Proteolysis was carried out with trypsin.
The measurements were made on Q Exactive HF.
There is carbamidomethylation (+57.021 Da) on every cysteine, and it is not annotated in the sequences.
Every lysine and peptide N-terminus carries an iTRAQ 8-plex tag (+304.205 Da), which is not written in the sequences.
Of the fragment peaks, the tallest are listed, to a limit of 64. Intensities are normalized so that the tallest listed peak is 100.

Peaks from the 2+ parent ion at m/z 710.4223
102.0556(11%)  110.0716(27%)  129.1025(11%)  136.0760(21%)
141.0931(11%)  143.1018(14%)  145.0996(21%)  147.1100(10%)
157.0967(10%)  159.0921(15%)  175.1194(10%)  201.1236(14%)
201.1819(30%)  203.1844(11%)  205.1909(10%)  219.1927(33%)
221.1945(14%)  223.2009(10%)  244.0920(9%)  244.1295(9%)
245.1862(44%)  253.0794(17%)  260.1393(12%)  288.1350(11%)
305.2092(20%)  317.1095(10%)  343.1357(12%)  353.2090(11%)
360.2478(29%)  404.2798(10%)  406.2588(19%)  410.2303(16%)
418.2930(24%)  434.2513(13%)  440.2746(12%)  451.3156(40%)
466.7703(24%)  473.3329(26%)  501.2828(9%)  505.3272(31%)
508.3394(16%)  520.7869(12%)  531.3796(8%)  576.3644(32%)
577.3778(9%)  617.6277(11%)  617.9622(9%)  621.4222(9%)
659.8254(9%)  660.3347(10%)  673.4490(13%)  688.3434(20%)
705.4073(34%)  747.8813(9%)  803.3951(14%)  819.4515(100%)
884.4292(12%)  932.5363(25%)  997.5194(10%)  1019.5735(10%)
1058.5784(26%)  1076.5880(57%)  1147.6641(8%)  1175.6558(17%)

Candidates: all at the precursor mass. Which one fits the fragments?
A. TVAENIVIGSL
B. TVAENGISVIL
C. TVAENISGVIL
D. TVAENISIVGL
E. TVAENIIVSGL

Candidate C, TVAENISGVIL. b and y ion matches: 6 for A, 8 for B, 10 for C, 7 for D and 6 for E.

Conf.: 99%
Ion assignments:
- 102.0556: immonium E
- 244.1295: internal SGV
- 245.1862: y2
- 406.2588: b1
- 505.3272: b2
- 576.3644: b3
- 705.4073: b4
- 819.4515: b5
- 932.5363: b6
- 1019.5735: b7
- 1058.5784: b8-H2O
- 1076.5880: b8
- 1147.6641: a9
- 1175.6558: b9